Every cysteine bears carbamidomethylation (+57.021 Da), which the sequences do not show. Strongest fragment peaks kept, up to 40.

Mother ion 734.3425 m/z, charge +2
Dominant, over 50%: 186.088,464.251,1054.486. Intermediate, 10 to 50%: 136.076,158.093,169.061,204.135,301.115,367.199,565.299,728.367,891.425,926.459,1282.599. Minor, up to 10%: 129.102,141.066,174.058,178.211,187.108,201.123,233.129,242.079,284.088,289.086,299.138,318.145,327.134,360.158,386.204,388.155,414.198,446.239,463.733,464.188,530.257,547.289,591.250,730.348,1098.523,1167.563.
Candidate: NADIYYYTPYGK (firm)
Matched intensity: 83%
Backbone bonds with an ion: 9 of 11
Order not shown by the fragments: N1-A2, G11-K12
Ion assignments:
| m/z | ion |
|---|---|
| 129.10 | y1-H2O+ |
| 136.08 | immonium Y |
| 158.09 | a2+ |
| 169.06 | b2-NH3+ |
| 186.09 | b2+ |
| 187.11 | y2-NH3+ |
| 204.14 | y2+ |
| 284.09 | b3-NH3+ |
| 299.14 | internal-YY-CO |
| 301.12 | b3+ |
| 318.15 | internal-PYG |
| 327.13 | internal-YY |
| 367.20 | y3+ |
| 386.20 | a4+ |
| 414.20 | b4+ |
| 446.24 | y4-H2O+ |
| 464.25 | y4+ |
| 547.29 | y5-H2O+ |
| 565.30 | y5+ |
| 591.25 | internal-YYYT |
| 728.37 | y6+ |
| 891.43 | y7+ |
| 1054.49 | y8+ |
| 1167.56 | y9+ |
| 1282.60 | y10+ |

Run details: Species listed for the study: Spodoptera frugiperda and Trichoplusia ni. Cell pellets lysed by sonication in RapiGest, reduced/alkylated, TCA precipitated, LysC/trypsin digested, HLB desalted, offline high-pH RP fractionation into 10 pooled fractions; nanoLC-MS/MS DDA HCD on Orbitrap Fusion Lumos. Sample conditions: strain: High Five; material: cells; extract: tryptic peptides, high pH reversed-phase prefractionated; method: MaxQuant Andromeda peak list, HCD FTMS. Proteins were proteolysed with trypsin. Processing: isotope clusters collapsed and converted to charge 1; other peaks left as measured.